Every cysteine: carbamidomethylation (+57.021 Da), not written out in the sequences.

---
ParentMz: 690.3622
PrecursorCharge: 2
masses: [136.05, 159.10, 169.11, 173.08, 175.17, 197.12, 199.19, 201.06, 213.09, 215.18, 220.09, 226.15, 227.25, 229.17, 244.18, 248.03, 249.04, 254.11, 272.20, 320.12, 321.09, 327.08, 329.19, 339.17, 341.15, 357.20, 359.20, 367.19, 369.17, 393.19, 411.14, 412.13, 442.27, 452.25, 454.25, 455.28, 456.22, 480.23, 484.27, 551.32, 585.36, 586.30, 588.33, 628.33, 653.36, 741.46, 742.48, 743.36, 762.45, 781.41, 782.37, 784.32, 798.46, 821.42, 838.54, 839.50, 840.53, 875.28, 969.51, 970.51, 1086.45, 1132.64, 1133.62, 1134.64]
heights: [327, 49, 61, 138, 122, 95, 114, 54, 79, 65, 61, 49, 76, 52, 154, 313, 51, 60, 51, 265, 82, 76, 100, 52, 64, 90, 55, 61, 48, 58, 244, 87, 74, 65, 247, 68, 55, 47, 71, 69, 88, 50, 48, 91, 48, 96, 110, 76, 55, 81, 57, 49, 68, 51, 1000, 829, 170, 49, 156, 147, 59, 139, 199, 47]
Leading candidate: SCYMPGVLLAIR 99%
Elemental formula: C61H102N16O16S2
Error: -0.2 ppm
Explained intensity: 40%
Bond coverage: 7 of 11
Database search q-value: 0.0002
Protein's organism: Trichodesmium erythraeum
Order taken from the database: S1-C2, G6-V7, A10-I11
Peak annotations:
  136.05 imm Y
  175.17 y1+
  220.09 a2+
  248.03 b2+
  341.15 y3-H2O+
  359.20 y3+
  393.19 b3-H2O+
  411.14 b3+
  412.13 b3+ M+1
  454.25 y4-H2O+
  585.36 y5+
  741.46 y7+
  821.42 y8-NH3+
  838.54 y8+
  969.51 y9+
  1132.64 y10+

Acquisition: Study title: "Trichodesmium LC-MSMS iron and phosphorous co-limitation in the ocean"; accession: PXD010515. The origin of the sample is Trichodesmium erythraeum IMS101. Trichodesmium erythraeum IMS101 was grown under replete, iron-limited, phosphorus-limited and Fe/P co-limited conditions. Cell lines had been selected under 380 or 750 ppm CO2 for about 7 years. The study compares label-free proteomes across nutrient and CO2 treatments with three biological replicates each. Sample conditions: strain: IMS101. Digestion enzyme: trypsin. MS instrument: Orbitrap Fusion. MS2 resolution: low (0.5 m/z tolerance).